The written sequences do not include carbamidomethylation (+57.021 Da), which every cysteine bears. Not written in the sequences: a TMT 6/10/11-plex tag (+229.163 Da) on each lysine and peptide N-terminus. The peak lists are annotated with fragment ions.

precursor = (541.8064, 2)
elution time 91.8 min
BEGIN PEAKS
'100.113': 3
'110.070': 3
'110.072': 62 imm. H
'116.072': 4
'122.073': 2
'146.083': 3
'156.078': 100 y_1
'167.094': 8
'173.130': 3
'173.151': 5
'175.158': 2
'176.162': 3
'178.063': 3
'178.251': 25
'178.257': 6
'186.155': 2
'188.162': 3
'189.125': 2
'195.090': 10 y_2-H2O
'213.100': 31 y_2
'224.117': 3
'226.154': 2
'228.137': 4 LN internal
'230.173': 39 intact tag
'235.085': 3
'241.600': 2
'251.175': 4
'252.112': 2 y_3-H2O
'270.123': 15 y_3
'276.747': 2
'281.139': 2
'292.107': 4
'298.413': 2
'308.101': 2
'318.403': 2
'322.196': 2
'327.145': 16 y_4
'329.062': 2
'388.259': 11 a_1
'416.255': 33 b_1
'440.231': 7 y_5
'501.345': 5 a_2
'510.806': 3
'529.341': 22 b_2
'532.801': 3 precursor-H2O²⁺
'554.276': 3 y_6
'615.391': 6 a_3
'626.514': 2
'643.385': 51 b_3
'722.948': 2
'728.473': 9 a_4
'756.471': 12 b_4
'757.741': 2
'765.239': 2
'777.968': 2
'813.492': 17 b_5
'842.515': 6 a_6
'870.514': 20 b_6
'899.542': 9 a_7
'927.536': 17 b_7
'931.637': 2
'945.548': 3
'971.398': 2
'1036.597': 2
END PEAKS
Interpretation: WLNLGGGH
Confidence: very high
Other possibilities: nothing close
PTMs: only the fixed ones; Molecular formula: C47[13C]4H76N13[15N]O12; Matched intensity: 80%; Backbone bonds with an ion: 7 of 7; Protein: Carboxynorspermidine decarboxylase (Dhaf_1556, B8FP81); Residues: 200-207; Species: Desulfitobacterium hafniense; Neutral mass: 1081.598 Da; Termini: one end was not made by the enzyme; Order not shown by the fragments: none

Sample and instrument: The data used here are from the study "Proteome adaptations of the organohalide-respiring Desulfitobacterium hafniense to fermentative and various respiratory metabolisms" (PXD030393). The sample was prepared from Desulfitobacterium hafniense DCB-2. Sample details: strain: DCB-2; material: cells; extract: OFF-Gel peptide fraction; fraction: 10. Peptides were produced with trypsin as the protease. The peptide ions were fragmented by HCD; the mass spectrometer was Orbitrap Fusion Lumos.